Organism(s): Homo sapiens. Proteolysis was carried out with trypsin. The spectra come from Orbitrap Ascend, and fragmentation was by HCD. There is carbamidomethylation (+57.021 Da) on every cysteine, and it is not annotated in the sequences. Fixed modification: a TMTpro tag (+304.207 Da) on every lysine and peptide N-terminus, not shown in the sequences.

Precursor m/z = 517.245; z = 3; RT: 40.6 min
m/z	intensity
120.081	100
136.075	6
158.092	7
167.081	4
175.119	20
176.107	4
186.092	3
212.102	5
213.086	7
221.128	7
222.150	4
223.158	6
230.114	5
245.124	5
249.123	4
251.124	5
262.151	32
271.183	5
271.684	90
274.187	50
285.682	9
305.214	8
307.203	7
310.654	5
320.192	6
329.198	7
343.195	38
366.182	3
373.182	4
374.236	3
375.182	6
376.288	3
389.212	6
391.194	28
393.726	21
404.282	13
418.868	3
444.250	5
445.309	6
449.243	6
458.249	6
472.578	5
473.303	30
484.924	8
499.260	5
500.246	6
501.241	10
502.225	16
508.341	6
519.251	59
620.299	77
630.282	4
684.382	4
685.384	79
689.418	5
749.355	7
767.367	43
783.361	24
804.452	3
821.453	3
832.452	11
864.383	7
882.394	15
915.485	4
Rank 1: VS[+79.9663]PDFTQESR, 99%
Modifications: phosphorylation on S2
Elemental formula: C57[13C]7H102N15[15N]2O25P
Monoisotopic mass: 1548.7146 Da
Bond coverage: 8 of 9
Source protein: Methylcytosine dioxygenase TET2 (TET2, Q6N021)
Protein positions: 74-83
Ion assignments: 175.119 is y1 | 262.151 is y2 | 391.194 is y3 | 519.251 is y4 | 620.299 is y5 | 310.654 is y5(2+) | 767.367 is y6 | 882.394 is y7 | 404.282 is b1 | 783.361 is b4 | 158.092 is y1-NH3 | 245.124 is y2-NH3 | 373.182 is y3-H2O | 501.241 is y4-H2O | 502.225 is y4-NH3 | 251.124 is y4-H2O(2+) | 749.355 is y6-H2O | 375.182 is y6-H2O(2+) | 864.383 is y7-H2O | 473.303 is b2-H3PO4 | 685.384 is b4-H3PO4 | 832.452 is b5-H3PO4 | 376.288 is a1 | 212.102 is int TQ-H2O | 213.086 is int PD | 221.128 is int FT-CO | 230.114 is int TQ | 249.123 is int FT | 120.081 is imm F | 305.214 is whole tag